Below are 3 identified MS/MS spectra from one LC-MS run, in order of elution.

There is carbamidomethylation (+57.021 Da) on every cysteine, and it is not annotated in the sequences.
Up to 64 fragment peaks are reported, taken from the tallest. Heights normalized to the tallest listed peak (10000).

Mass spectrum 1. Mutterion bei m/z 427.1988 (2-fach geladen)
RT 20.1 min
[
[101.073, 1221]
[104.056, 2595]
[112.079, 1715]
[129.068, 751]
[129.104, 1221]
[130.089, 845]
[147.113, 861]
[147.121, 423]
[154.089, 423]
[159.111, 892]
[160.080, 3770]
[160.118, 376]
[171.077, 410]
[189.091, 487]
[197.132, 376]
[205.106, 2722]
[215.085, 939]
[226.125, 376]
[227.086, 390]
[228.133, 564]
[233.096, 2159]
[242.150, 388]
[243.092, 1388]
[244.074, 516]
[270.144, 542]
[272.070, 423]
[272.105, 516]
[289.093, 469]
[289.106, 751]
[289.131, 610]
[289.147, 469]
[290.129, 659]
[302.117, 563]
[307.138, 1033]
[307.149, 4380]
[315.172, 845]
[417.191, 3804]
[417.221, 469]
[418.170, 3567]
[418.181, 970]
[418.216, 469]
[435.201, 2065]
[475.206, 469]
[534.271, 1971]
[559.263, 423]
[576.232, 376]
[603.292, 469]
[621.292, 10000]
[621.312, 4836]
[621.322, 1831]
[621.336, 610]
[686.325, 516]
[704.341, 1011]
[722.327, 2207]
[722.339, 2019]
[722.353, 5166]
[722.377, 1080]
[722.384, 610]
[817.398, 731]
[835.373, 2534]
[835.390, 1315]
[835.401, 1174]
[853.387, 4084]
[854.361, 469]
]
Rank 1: MTSVQCK, probability 0.99
Molecular formula: C33H60N10O12S2
Ions assigned: immonium Q at 101.073; y1-H2O at 129.104; y1-NH3 at 130.089; y1 at 147.113; b2-H2O at 215.085; b2 at 233.096; y2-H2O at 289.131; b3-H2O at 302.117; y2 at 307.138; y3-H2O at 417.191; y3-NH3 at 418.170; y3 at 435.201; y4 at 534.271; y5-H2O at 603.292; y5 at 621.312; y6-H2O at 704.341; y6 at 722.353; precursor at 853.387

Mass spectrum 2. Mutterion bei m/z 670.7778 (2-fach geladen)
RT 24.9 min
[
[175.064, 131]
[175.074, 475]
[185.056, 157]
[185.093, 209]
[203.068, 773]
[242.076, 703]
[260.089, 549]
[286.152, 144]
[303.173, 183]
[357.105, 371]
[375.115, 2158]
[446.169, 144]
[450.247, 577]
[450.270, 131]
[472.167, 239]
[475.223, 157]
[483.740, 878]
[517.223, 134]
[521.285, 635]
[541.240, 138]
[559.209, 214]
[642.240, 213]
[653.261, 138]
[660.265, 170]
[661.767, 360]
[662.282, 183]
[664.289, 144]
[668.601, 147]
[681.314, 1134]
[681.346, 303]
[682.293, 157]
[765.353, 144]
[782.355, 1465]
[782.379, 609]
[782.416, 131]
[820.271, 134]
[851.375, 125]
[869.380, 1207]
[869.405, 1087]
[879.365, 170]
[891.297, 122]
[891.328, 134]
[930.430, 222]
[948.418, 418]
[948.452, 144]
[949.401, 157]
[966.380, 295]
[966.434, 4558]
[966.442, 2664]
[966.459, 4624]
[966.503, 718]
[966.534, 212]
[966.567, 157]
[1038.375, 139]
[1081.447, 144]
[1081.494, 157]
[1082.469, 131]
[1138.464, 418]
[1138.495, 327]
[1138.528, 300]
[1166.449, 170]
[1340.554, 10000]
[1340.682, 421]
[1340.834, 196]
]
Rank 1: DSGDPSTCAFQR, probability 0.99
Molecular formula: C53H81N17O22S
Ions assigned: a2 at 175.074; b2-H2O at 185.056; b2 at 203.068; b3-H2O at 242.076; b3 at 260.089; y2-NH3 at 286.152; y2 at 303.173; b4-H2O at 357.105; b4 at 375.115; internal-PSTC at 446.169; y3 at 450.247; b5 at 472.167; y8-NH3 2+ at 475.223; y4 at 521.285; y9 2+ at 541.240; b6 at 559.209; b7-H2O at 642.240; precursor-H2O 2+ at 661.767; y5-NH3 at 664.289; y5 at 681.314; y6 at 782.355; b8 at 820.271; y7-H2O at 851.375; y7 at 869.405; b9 at 891.328; y8-H2O at 948.452; y8-NH3 at 949.401; y8 at 966.442; b10 at 1038.375; y9 at 1081.494; y10 at 1138.495; b11 at 1166.449; precursor at 1340.554

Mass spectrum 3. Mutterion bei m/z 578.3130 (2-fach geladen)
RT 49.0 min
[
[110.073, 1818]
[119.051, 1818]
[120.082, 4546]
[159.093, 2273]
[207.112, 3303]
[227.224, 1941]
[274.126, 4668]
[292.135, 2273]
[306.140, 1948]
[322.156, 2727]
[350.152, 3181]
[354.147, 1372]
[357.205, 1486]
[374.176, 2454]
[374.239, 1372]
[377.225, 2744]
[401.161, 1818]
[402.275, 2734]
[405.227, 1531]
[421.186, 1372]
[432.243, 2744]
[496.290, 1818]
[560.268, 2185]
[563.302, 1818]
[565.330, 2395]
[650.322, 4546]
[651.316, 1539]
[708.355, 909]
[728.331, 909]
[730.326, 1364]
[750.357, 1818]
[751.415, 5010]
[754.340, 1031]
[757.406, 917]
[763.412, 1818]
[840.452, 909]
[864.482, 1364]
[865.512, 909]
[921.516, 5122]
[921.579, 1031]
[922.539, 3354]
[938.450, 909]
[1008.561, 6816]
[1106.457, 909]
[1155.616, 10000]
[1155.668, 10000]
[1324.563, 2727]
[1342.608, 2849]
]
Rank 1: FSGLWYAIAK, probability 0.99
Molecular formula: C58H82N12O13
Ions assigned: immonium F at 120.082; immonium W at 159.093; a2 at 207.112; y4 at 402.275; internal-WYA at 421.186; y5 at 565.330; y6 at 751.415; y7 at 864.482; y8 at 921.516; y9 at 1008.561; precursor at 1155.616

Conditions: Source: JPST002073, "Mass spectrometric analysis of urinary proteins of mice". Source species: Mus musculus. The study identifies urinary proteins that rise when proximal tubular endocytic uptake via megalin is lost. Urine from conditional megalin knockout mice was compared with control mice, and urine from cilastatin-treated C57BL/6J mice with vehicle-treated mice, with four mice per group and two injections per sample. Proteins were subjected to digestion with trypsin. The peptides were measured on TripleTOF 5600.